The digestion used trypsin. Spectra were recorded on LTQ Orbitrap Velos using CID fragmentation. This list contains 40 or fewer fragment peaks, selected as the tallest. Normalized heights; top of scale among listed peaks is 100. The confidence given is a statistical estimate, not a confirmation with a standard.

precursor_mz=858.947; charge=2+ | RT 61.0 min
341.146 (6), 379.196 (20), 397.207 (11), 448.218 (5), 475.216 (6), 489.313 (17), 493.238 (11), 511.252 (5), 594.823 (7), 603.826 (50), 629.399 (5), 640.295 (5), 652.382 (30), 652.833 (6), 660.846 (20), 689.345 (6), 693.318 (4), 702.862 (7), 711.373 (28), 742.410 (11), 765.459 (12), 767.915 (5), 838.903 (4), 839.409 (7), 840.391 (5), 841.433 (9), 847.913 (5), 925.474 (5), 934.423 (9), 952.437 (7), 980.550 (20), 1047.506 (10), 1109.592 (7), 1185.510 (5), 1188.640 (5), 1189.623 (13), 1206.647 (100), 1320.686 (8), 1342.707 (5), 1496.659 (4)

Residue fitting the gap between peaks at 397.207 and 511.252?
gap=114.045; residue=asparagine (N); residue mass=114.043

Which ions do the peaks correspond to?
489.313,y4
652.382,y5
765.459,y6
980.550,y8
1109.592,y9
1206.647,y10
603.826,y10++
1320.686,y11
660.846,y11++
711.373,y12++
767.915,y13++
397.207,b4
511.252,b5
952.437,b9
1188.640,y10-H2O
1189.623,y10-NH3
594.823,y10-H2O++
702.862,y12-NH3++
379.196,b4-H2O
493.238,b5-H2O
934.423,b9-H2O
1047.506,b10-H2O
341.146,int(NPE)

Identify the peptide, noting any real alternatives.
(pyro)-QAITNPENTIYSVKR - 0.99

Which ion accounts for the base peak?
The peak at m/z 1206.647 is assigned to y10, which represents the last 10 residues (PENTIYSVKR), charge 1+.

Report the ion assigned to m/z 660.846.
m/z 660.846: y11++, the last 11 residues (NPENTIYSVKR), charge 2+.

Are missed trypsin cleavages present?
The sequence shows 1: after K14.